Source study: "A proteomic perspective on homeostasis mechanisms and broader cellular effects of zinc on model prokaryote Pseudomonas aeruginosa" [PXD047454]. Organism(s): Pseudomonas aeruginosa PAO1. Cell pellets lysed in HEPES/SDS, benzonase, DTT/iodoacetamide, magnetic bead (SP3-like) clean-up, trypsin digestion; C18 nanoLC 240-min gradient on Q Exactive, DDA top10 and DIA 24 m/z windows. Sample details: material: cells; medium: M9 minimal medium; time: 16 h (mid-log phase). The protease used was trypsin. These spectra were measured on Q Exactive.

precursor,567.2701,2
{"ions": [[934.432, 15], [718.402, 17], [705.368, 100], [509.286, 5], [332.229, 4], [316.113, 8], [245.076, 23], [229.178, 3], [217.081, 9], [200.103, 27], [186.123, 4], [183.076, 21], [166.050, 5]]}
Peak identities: 705.368 y7, 934.432 y9 +ND, 200.103 b2 +AQ, 183.076 b2-NH3
Shortlist:
- AQNDPGAYAAR (tentative)
Observed mass: 1132.526 Da